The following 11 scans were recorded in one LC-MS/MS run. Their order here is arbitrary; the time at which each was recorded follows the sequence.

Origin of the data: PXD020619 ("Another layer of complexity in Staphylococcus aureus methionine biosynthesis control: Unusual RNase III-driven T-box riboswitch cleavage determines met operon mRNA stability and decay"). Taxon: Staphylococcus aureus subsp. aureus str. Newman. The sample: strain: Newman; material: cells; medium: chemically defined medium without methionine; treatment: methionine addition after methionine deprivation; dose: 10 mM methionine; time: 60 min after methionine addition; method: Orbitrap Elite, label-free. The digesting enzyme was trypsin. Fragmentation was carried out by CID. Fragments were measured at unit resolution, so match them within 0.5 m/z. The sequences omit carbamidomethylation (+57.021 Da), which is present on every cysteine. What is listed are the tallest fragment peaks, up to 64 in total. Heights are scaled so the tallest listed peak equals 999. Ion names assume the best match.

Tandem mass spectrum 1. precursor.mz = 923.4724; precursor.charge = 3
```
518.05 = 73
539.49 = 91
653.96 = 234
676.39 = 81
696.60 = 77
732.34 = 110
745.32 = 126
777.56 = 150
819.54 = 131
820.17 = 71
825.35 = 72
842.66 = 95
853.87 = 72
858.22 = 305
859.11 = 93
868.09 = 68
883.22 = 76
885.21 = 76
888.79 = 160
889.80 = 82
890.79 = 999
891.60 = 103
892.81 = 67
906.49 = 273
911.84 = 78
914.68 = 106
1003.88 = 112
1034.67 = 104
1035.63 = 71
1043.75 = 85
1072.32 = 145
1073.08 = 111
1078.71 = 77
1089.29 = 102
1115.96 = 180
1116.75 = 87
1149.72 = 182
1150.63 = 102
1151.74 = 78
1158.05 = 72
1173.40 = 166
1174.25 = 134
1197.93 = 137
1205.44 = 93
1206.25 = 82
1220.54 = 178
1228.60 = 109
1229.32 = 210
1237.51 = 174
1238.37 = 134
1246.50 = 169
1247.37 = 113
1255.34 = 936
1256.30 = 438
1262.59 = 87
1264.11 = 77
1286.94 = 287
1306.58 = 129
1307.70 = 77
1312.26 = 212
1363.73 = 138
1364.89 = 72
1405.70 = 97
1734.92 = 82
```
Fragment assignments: 518.05 -> y9^2 | 539.49 -> b5 | 653.96 -> b12^2 | 676.39 -> y6 | 732.34 -> y13^2 or b20^3 | 777.56 -> y7 | 825.35 -> y22^3 | 858.22 -> y23^3 | 868.09 -> b16^2 | 890.79 -> y24^3 | 906.49 -> y8 | 1003.88 -> y18^2 | 1034.67 -> y9 | 1035.63 -> y9+i | 1072.32 -> y19^2 | 1078.71 -> b10 | 1115.96 -> y20^2 | 1149.72 -> y10 | 1150.63 -> y10+i | 1173.40 -> y21^2 | 1197.93 -> b22^2 | 1237.51 -> y22^2 | 1255.34 -> b23^2 | 1262.59 -> y11 | 1286.94 -> y23^2 | 1306.58 -> b12 | 1307.70 -> b12+i | 1363.73 -> y12 | 1364.89 -> y12+i | 1405.70 -> b13 | 1734.92 -> b16
First choice: VPVQDSHSVEIDVTLDKETTAEDIK (fairly high, 90%)
Recorded at 77.8 min

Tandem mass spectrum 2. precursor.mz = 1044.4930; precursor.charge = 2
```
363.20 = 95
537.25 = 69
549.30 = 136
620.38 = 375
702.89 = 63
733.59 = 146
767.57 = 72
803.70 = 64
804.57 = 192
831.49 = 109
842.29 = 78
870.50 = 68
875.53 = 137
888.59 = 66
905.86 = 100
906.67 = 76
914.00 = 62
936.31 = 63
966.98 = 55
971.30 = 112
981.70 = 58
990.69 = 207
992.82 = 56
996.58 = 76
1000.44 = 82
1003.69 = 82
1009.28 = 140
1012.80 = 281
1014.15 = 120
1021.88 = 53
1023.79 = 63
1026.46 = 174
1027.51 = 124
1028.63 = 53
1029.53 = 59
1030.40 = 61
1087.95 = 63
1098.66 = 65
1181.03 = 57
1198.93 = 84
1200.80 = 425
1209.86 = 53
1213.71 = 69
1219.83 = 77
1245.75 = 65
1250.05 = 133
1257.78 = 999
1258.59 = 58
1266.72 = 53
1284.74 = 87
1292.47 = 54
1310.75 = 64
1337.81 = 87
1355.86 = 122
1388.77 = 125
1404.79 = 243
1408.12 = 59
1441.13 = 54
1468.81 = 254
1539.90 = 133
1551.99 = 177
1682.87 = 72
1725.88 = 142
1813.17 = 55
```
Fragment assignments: 363.20 -> y3 | 537.25 -> b4 | 549.30 -> y4 | 620.38 -> y5 | 702.89 -> y13^2 | 733.59 -> y6 | 767.57 -> y14-H2O^2 | 804.57 -> y7 | 831.49 -> b6 | 842.29 -> y15^2 | 870.50 -> b7-H2O | 875.53 -> y8 | 888.59 -> b7 | 990.69 -> y9 | 1098.66 -> b9 | 1200.80 -> y11 | 1213.71 -> b10 | 1257.78 -> y12 | 1258.59 -> y12+i | 1266.72 -> b11-H2O | 1284.74 -> b11 | 1337.81 -> b12-H2O | 1355.86 -> b12 | 1404.79 -> y13 | 1468.81 -> b13 | 1539.90 -> b14 | 1551.99 -> y14 | 1682.87 -> y15 | 1725.88 -> b15 | 1813.17 -> b16
First choice: LYEMFM[Oxidation]GPLDAAIAWSEK (fairly high, 95%)
Recorded at 146.6 min

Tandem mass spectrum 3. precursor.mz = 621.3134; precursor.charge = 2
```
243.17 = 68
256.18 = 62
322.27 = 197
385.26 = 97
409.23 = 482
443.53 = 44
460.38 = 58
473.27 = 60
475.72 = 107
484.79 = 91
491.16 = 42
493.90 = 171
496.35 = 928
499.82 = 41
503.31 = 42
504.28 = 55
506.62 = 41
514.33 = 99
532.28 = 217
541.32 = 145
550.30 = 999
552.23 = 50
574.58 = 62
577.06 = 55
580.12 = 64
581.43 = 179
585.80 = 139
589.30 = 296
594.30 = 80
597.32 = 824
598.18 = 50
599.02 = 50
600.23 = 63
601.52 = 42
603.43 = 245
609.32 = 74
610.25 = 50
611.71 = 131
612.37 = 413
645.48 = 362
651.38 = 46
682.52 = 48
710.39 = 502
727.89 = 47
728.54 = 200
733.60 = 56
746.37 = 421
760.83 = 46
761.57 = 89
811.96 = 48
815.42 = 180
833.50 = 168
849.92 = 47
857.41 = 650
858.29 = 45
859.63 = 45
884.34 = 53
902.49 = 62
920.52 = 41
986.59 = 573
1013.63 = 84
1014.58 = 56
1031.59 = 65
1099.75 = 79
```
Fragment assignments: 256.18 -> b3 | 322.27 -> y2 | 385.26 -> b4 | 409.23 -> y3 | 484.79 -> y8-H2O^2 | 493.90 -> y8^2 | 496.35 -> y4 | 504.28 -> a5 | 514.33 -> b5-H2O | 532.28 -> b5 | 541.32 -> y9-H2O^2 | 550.30 -> y9^2 | 585.80 -> y10^2 | 597.32 -> y5 | 598.18 -> y5+i | 612.37 -> precursor-H2O^2 | 645.48 -> b6 | 710.39 -> y6 | 728.54 -> b7-H2O | 746.37 -> b7 | 815.42 -> b8-H2O | 833.50 -> b8 | 857.41 -> y7 | 858.29 -> y7+i | 902.49 -> b9-H2O | 920.52 -> b9 | 986.59 -> y8
First choice: AAIEM[Oxidation]LTSSFR (high, 99%)
Recorded at 74.1 min

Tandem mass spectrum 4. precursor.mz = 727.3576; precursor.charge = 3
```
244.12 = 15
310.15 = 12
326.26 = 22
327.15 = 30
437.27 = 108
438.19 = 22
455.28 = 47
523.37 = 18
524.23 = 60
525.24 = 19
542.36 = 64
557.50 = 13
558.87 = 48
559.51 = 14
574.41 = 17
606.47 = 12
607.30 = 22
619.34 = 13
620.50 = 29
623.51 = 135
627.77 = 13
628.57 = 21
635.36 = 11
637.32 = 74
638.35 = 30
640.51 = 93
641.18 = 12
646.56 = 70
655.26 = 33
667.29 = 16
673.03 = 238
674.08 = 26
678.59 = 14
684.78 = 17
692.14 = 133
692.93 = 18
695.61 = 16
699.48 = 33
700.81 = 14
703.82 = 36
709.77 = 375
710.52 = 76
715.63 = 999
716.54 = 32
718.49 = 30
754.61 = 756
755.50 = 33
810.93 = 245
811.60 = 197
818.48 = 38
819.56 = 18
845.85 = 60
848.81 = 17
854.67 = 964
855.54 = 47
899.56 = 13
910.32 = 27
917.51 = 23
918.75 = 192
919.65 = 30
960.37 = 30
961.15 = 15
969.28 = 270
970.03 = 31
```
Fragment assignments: 327.15 -> b3-H2O | 455.28 -> b4-H2O | 558.87 -> y9^2 | 623.51 -> y10^2 or b11-H2O^2 | 640.51 -> y16-H2O^3 | 655.26 -> b6-H2O | 673.03 -> y11^2 | 754.61 -> y12^2 | 810.93 -> y13^2 | 854.67 -> y14^2 | 918.75 -> y15^2 | 969.28 -> y16^2
First choice: ENTQSLYVEAQTEEQVRR (high, 99%)
Recorded at 53.7 min

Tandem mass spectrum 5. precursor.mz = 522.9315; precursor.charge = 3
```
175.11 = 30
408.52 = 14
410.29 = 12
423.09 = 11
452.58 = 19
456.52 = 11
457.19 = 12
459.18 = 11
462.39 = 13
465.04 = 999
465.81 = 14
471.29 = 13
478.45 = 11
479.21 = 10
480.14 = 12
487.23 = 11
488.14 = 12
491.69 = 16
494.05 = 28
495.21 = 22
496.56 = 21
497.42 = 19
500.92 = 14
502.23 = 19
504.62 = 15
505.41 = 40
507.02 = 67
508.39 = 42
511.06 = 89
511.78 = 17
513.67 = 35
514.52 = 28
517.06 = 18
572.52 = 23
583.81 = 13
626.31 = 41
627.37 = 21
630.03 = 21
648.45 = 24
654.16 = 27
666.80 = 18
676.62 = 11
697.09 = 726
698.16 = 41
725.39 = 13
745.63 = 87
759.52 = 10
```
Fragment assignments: 175.11 -> b2 | 465.04 -> y12^3 | 494.05 -> y13^3 | 626.31 -> y5 | 627.37 -> y5+i | 648.45 -> y11^2 | 697.09 -> y12^2
First choice: SSPEAIKEVFNMSK (high, 99%)
Recorded at 71.1 min

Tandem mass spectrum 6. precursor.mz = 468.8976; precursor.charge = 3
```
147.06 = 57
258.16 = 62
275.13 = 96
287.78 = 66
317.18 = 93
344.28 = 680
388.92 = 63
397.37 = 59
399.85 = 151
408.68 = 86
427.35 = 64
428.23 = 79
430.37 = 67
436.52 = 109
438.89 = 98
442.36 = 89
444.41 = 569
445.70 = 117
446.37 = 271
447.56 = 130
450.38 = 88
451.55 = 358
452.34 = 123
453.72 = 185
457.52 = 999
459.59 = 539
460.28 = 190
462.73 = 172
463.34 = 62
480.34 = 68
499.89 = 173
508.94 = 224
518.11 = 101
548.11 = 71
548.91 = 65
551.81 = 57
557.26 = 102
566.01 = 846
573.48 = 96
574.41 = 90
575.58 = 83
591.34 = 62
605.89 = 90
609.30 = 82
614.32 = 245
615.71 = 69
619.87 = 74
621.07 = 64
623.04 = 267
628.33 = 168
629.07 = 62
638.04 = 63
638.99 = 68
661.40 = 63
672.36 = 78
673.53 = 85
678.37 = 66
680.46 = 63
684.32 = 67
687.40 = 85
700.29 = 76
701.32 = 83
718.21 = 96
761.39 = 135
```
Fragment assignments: 147.06 -> y1 | 258.16 -> b2-NH3 | 275.13 -> b2 | 287.78 -> y5^2 | 317.18 -> y3 | 344.28 -> y6^2 | 408.68 -> y7^2 | 428.23 -> y4-H2O | 444.41 -> y8^2 | 446.37 -> y4 | 480.34 -> b8^2 | 508.94 -> y9^2 | 518.11 -> b4 | 566.01 -> y10^2 | 573.48 -> b10^2 | 623.04 -> y11^2 | 687.40 -> y6 | 700.29 -> b6-H2O | 718.21 -> b6
First choice: CNNEAELKEGIK (high, 99%)
Recorded at 19.8 min

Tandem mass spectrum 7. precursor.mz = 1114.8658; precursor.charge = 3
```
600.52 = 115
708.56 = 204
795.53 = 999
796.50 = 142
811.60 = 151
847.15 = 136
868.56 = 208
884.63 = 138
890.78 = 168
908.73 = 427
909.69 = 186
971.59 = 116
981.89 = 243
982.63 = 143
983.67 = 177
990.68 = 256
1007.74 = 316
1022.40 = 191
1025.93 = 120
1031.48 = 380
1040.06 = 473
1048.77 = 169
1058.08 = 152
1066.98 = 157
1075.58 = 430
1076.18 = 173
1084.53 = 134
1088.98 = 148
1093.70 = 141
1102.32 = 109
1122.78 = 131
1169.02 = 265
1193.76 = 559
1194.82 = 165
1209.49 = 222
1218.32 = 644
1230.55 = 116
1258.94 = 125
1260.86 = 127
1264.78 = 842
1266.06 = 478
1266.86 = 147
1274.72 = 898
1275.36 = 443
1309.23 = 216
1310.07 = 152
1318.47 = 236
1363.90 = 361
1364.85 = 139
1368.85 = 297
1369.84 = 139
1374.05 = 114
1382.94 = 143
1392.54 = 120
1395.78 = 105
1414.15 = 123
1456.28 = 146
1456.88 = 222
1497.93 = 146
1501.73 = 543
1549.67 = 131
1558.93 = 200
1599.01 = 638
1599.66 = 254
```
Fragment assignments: 708.56 -> y6 | 795.53 -> y7 | 796.50 -> y7+i | 847.15 -> b15^2 | 890.78 -> b16^2 | 908.73 -> y8 | 909.69 -> y8+i | 990.68 -> b18^2 or y9-NH3 | 1007.74 -> y9 | 1040.06 -> b19^2 | 1075.58 -> b20^2 | 1102.32 -> b21-H2O^2 | 1122.78 -> y10 | 1169.02 -> b22^2 or y22^2 | 1193.76 -> y11 | 1194.82 -> y11+i | 1218.32 -> b23^2 | 1230.55 -> b11 | 1264.78 -> y12 | 1274.72 -> b24^2 | 1309.23 -> b25-H2O^2 | 1318.47 -> b25^2 | 1363.90 -> y13 | 1364.85 -> y13+i | 1382.94 -> b26-H2O^2 | 1456.28 -> b27^2 | 1549.67 -> b29^2 or y29-H2O^2 | 1599.01 -> b30^2
First choice: NLNPDFTM[Oxidation]GHSLGEYSSLVAADVLSFEDAVK (high, 99%)
Recorded at 146.7 min

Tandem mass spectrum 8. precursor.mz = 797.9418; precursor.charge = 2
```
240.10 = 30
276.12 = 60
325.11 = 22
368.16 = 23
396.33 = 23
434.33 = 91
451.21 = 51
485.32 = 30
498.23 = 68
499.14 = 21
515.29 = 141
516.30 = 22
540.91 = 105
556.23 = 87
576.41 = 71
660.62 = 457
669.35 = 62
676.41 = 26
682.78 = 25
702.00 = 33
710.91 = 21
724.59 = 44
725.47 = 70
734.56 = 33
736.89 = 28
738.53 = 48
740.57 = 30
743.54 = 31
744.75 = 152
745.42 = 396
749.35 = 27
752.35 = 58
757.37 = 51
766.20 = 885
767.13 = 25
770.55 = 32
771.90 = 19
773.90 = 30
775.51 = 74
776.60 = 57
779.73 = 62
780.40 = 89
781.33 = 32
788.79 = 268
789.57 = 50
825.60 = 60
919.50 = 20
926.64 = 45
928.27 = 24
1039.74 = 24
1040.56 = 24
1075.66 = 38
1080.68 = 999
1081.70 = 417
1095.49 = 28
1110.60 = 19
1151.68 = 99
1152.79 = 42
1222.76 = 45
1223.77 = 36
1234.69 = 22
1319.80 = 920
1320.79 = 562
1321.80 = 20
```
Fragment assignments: 276.12 -> b2 | 485.32 -> y5 | 498.23 -> b5-NH3 | 499.14 -> b5-NH3+i | 515.29 -> b5 | 516.30 -> b5+i | 540.91 -> y12^2 | 556.23 -> y6 | 576.41 -> y13^2 | 660.62 -> y15^2 | 724.59 -> y16^2 | 752.35 -> b8-H2O | 770.55 -> b8 | 788.79 -> precursor-H2O^2 | 825.60 -> y9 | 1080.68 -> y12 | 1081.70 -> y12+i | 1110.60 -> b12 | 1151.68 -> y13 | 1152.79 -> y13+i | 1222.76 -> y14 | 1223.77 -> y14+i | 1319.80 -> y15 | 1320.79 -> y15+i
First choice: M[Oxidation]KPAAPGTGVIAGGPVR (high, 99%)
Recorded at 34.0 min

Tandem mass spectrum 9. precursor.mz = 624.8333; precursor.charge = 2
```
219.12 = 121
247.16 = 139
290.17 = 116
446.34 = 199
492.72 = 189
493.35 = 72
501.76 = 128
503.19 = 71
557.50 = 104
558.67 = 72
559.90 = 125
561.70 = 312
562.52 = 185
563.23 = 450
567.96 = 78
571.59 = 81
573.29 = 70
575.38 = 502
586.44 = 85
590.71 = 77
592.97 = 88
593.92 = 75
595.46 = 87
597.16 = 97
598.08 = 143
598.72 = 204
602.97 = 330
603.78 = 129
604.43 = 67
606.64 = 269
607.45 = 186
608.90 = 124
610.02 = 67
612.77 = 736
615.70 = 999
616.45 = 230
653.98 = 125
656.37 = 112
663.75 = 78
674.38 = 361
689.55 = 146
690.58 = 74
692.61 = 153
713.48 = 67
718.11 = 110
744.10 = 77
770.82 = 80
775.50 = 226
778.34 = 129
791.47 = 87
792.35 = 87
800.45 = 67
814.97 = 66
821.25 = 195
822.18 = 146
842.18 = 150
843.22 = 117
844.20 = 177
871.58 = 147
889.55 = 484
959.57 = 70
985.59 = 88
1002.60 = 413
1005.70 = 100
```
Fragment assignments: 247.16 -> b2 | 290.17 -> y2 | 446.34 -> y4 | 575.38 -> y5 | 615.70 -> precursor-H2O^2 | 656.37 -> y6-H2O or b6-H2O | 674.38 -> y6 | 775.50 -> y7 | 889.55 -> y8 | 959.57 -> b9 | 985.59 -> y9-NH3 | 1002.60 -> y9
First choice: VFINTVEGVDR (high, 99%)
Recorded at 64.9 min

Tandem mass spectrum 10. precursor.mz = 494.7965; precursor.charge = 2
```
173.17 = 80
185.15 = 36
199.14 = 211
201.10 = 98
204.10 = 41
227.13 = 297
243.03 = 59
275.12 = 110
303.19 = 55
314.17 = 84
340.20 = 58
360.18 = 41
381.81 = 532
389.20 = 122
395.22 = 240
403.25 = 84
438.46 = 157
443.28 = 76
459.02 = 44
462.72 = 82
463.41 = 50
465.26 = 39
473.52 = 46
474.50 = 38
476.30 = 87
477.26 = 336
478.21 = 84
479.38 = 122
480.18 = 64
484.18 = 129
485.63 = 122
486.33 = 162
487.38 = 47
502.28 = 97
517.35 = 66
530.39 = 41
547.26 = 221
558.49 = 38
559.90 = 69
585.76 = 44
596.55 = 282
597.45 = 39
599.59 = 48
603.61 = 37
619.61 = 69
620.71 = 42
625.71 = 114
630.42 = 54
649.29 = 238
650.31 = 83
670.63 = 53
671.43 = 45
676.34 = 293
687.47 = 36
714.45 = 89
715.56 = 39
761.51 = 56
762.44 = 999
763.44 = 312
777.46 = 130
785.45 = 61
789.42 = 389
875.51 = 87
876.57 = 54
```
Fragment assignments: 199.14 -> a2 | 204.10 -> y2 | 227.13 -> b2 | 275.12 -> y3 | 340.20 -> b3 | 381.81 -> y7^2 | 403.25 -> y4 | 438.46 -> y8^2 | 485.63 -> precursor-H2O^2 | 502.28 -> y5 | 649.29 -> y6 | 650.31 -> y6+i | 714.45 -> b6 | 715.56 -> b6+i | 762.44 -> y7 | 763.44 -> y7+i | 785.45 -> b7 | 875.51 -> y8 | 876.57 -> y8+i
First choice: ILLM[Oxidation]VQAGK (high, 99%)
Recorded at 51.1 min

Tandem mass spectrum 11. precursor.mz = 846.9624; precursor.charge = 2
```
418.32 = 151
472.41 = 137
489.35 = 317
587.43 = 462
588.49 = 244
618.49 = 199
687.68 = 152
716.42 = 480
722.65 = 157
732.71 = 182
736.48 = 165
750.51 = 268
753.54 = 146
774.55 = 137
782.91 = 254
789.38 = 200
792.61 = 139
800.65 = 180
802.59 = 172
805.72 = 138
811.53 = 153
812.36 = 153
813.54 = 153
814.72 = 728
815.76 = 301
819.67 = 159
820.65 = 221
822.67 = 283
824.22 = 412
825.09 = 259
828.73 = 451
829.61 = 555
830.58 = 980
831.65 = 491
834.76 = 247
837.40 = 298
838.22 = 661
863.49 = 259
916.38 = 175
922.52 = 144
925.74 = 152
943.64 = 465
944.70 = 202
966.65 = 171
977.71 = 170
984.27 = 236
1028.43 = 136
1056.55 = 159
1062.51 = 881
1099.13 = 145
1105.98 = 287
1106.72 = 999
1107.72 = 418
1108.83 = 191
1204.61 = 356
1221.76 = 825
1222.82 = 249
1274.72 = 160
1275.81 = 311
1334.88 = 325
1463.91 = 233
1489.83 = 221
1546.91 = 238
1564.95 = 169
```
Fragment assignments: 418.32 -> y4 | 472.41 -> b4 | 489.35 -> y5 | 587.43 -> b5 | 588.49 -> y6 | 716.42 -> y8 | 732.71 -> y14^2 | 750.51 -> b6 | 830.58 -> y9 | 831.65 -> y9+i | 838.22 -> precursor-H2O^2 | 863.49 -> b7 | 943.64 -> y10 | 944.70 -> y10+i | 977.71 -> b8 | 1106.72 -> y11 | 1107.72 -> y11+i | 1204.61 -> b11 | 1221.76 -> y12 | 1222.82 -> y12+i | 1275.81 -> b12 | 1334.88 -> y13 | 1463.91 -> y14 | 1489.83 -> b14 | 1546.91 -> b15 | 1564.95 -> y15
First choice: KTEIDYINGAVATLGK (high, 99%)
Recorded at 89.8 min